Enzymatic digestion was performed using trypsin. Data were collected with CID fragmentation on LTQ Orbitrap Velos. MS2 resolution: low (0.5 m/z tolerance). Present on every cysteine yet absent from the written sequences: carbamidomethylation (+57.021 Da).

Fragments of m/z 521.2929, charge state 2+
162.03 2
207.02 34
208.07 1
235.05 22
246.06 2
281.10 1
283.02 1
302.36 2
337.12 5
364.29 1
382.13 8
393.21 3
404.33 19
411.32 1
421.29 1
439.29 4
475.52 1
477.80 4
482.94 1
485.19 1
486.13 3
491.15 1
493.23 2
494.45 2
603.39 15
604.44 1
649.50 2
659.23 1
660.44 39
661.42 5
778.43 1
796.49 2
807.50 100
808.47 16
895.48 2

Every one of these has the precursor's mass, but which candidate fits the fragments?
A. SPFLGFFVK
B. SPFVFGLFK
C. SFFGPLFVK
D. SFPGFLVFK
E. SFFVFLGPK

C
Looking at matched b and y ions, we get 6 for A, 2 for B, 14 for C, 7 for D and 9 for E.

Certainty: secure
Peak annotations: 393.21 (y3 +FVK); 603.39 (y5 +PL); 660.44 (y6 +G); 807.50 (y7 +F); 404.33 (y7 2+); 477.80 (y8 2+ +F); 235.05 (b2 +SF); 382.13 (b3 +F); 439.29 (b4 +G); 895.48 (b8); 207.02 (a2); 604.44 (y5 iso1); 661.42 (y6 iso1); 808.47 (y7 iso1)